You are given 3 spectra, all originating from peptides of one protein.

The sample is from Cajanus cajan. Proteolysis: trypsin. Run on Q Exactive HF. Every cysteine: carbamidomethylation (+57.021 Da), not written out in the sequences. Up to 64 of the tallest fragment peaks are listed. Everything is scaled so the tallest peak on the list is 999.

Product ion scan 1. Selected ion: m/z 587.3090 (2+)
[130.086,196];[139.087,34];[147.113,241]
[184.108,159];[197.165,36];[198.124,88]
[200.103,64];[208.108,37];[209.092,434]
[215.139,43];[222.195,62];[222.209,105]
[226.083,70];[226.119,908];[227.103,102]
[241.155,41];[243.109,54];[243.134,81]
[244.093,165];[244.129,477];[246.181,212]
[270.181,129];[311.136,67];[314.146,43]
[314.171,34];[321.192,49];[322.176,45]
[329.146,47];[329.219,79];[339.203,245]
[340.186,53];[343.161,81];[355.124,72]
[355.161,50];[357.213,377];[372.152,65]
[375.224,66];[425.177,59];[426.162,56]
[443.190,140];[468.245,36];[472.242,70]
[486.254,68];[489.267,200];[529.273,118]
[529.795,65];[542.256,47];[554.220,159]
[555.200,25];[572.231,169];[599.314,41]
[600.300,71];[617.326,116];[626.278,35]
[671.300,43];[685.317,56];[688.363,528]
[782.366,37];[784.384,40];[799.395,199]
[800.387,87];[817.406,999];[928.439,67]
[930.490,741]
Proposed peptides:
  DKIEAQNEVK: confident
Interpreted peaks: y1-NH3 (130.09), y1 (147.11), internal AQ (200.10), internal IE-CO (215.14), internal NE-H2O (226.08), b2-H2O (226.12), b2-NH3 (227.10), internal QN (243.11), internal IE (243.13), internal NE (244.09), b2 (244.13), y2 (246.18), internal EAQ-H2O (311.14), internal AQN (314.15), internal IEA (314.17), internal EAQ (329.15), a3 (329.22), b3-H2O (339.20), b3-NH3 (340.19), internal NEV (343.16), b3 (357.21), internal QNE (372.15), y3 (375.22), internal EAQN (443.19), b4-H2O (468.25), y4-NH3 (472.24), b4 (486.25), y4 (489.27), y9²⁺ (529.80), y5-H2O (599.31), y5-NH3 (600.30), y5 (617.33), y6 (688.36), b7-NH3 (782.37), b7 (799.40), y7 (817.41), b8 (928.44), y8 (930.49)

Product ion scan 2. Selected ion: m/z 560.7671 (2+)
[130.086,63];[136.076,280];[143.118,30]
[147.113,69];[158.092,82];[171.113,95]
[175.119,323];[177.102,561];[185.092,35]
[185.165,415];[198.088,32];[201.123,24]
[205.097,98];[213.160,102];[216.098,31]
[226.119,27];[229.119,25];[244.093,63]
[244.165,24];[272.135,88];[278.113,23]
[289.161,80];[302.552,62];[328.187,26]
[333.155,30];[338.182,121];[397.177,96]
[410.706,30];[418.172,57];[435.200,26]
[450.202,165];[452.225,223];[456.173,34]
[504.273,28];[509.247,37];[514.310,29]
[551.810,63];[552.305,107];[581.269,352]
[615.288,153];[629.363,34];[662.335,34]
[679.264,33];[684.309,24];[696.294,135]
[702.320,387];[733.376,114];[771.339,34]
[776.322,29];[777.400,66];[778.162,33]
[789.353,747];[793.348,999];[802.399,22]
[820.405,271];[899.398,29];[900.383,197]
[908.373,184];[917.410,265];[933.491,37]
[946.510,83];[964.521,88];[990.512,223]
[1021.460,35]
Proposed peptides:
  VLDPDNEYR: fairly confident
Interpreted peaks: Y immonium (136.08), y1-NH3 (158.09), y1 (175.12), a2 (185.17), internal LD-CO (201.12), b2 (213.16), internal NE-CO (216.10), internal LD (229.12), internal NE (244.09), b3 (328.19), y2 (338.18), y6²⁺ (397.18), y3-NH3 (450.20), internal PDNE (456.17), y4 (581.27), y5-NH3 (679.26), y5 (696.29), y6-NH3 (776.32), y6 (793.35), y7 (908.37), y8 (1021.46)
Likely co-fragmented peptide: GFQSSYYNR/2 at m/z 561.25, with b2 (205.10), y2 (289.16), b3 (333.16), y3 (452.23), y4 (615.29), y5 (702.32), y6 (789.35), y7 (917.41)

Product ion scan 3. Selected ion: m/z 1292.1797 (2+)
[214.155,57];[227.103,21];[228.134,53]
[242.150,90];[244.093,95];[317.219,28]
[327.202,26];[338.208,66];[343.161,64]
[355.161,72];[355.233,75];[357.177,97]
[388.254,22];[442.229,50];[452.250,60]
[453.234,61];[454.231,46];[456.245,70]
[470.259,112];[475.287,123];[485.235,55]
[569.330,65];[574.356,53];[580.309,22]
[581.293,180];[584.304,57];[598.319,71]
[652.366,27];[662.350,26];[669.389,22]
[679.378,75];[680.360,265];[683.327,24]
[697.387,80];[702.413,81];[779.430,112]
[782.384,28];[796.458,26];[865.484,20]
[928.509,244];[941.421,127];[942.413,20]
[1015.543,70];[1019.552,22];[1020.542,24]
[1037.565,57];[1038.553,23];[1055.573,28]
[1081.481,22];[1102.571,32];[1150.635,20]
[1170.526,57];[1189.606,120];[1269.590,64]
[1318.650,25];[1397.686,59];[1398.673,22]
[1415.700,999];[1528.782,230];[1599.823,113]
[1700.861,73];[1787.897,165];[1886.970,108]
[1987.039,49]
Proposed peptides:
  QLIDQVVSTALPESSSPEQVSAAVK: confident
Interpreted peaks: a2 (214.16), internal PE (227.10), internal QV (228.13), b2 (242.15), internal DQ (244.09), y3 (317.22), internal QVV (327.20), b3-NH3 (338.21), internal DQV (343.16), internal PEQ (355.16), b3 (355.23), internal IDQ (357.18), y4 (388.25), internal DQVV (442.23), b4-H2O (452.25), b4-NH3 (453.23), internal PEQV (454.23), internal IDQV (456.25), b4 (470.26), y5 (475.29), y6 (574.36), b5-H2O (580.31), b5-NH3 (581.29), b5 (598.32), a6 (669.39), b6-H2O (679.38), b6-NH3 (680.36), b6 (697.39), y7 (702.41), b7-NH3 (779.43), b7 (796.46), b8-H2O (865.48), y9 (928.51), y10 (1015.54), b10-H2O (1037.57), b10-NH3 (1038.55), b10 (1055.57), y11 (1102.57), b11-H2O (1150.64), y12 (1189.61), y13 (1318.65), y14-H2O (1397.69), y14-NH3 (1398.67), y14 (1415.70), y15 (1528.78), y16 (1599.82), y17 (1700.86), y18 (1787.90), y19 (1886.97)

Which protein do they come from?
Clathrin heavy chain (KK1_005682, A0A151U1D4).